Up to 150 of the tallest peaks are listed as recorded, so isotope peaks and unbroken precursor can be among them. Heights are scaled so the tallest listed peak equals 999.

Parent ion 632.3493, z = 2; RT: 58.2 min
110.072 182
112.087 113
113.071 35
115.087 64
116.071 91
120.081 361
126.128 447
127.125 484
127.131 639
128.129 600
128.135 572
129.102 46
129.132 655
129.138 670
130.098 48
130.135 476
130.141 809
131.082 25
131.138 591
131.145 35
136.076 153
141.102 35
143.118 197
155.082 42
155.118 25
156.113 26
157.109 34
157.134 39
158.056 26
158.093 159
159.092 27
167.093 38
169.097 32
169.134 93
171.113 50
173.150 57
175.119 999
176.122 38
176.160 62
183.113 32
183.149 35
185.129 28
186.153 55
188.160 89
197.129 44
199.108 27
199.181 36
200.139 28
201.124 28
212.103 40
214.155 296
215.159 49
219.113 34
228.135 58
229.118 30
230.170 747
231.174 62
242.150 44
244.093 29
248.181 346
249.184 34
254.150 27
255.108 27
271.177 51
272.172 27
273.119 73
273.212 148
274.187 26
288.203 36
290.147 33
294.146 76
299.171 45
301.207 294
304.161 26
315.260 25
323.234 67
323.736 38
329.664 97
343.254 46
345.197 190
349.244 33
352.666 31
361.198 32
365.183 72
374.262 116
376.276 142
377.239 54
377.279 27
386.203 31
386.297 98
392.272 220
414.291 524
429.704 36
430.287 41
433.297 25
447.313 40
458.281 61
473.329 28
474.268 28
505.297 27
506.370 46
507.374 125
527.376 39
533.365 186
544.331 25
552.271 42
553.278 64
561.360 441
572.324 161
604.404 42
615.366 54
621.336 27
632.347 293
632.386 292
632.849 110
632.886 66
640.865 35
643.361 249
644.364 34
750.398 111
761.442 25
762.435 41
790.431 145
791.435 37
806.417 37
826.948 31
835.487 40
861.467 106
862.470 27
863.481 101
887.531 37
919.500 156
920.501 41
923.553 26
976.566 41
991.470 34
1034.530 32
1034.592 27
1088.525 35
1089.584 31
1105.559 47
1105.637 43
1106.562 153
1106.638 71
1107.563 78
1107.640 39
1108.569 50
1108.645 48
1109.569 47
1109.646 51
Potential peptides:
1) [+229.1629]-DLNAFALDR	99%
Theoretical neutral mass: 1262.6822 Da; Precursor mass error: +1.5 ppm; Share of listed intensity explained: 57%; Bond coverage: 8 of 8; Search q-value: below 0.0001; Protein: Inorganic pyrophosphatase (ppa, Q31NF6); Location: 34-42; Species: Synechococcus elongatus; Neutral mass: 1262.684 Da; Residues whose order the peaks leave open: none
Matched peaks:
mz,ion
175.119,y1
130.141,reporter
230.170,cleaved tag
129.138,reporter
129.132,reporter
127.131,reporter
128.129,reporter
131.138,reporter
128.135,reporter
127.125,reporter
130.135,reporter
126.128,reporter
120.081,imm. F
632.347,precursor^2
643.361,b4
345.197,b1
572.324,b3
158.093,y1-17
919.500,y8
790.431,b5
112.087,imm. R-17
632.849,precursor^2 M+1
861.467,b6
273.119,y2-17
231.174,cleaved tag M+1
458.281,b2
615.366,a4
299.171,internal LNA
920.501,y8 M+1
430.287,a2
762.435,a5
176.122,y1 M+1
806.417,y7
791.435,b5 M+1
131.145,reporter
157.109,y1-18
644.364,b4 M+1
290.147,y2
1089.584,b8
386.203,y3-17
474.268,y4
862.470,b6 M+1
621.336,y5
544.331,a3
Likely co-fragmented peptide: [+229.1629]-FQSTGLLLR/2 at m/z 632.39, with y2 288.203, b2 505.297, b5 750.398, b6 863.481, y8 887.531, b7 976.566

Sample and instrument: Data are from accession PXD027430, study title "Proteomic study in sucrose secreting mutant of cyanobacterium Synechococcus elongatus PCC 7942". Origin (species): Synechococcus elongatus PCC 7942 = FACHB-805. Protein pellets digested with trypsin in ammonium bicarbonate/trifluoroethanol after TCEP/iodoacetamide; C18 StageTip cleanup; TMT labelling, pooled, SepPak cleanup; nanoLC C18 125 min gradient; Q Exactive HF-X, top-10 HCD. The sample: strain: PCC 7942. The peptides result from digestion with trypsin.